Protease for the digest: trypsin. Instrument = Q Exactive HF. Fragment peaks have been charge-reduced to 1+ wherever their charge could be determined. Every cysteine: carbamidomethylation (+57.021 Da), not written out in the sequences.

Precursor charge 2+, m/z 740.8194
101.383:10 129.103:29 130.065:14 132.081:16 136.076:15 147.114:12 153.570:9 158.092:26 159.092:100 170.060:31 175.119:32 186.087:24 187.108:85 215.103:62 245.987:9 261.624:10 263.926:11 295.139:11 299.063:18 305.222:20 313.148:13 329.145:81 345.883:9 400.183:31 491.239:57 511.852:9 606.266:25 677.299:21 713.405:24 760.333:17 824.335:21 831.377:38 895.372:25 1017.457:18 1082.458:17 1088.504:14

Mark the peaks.
175.119: y1 | 491.239: y4 | 606.266: y5 | 677.299: y6 | 824.335: y7 | 895.372: y8 | 215.103: b2 | 329.145: b3 | 400.183: b4 | 158.092: y1-NH3 | 831.377: y8-CH4SO | 1017.457: y9-CH4SO | 187.108: a2 | 186.087: int. NA | 159.092: immonium W

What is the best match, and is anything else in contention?
DVNAWAM(ox)AN(deam)GCVR, 99%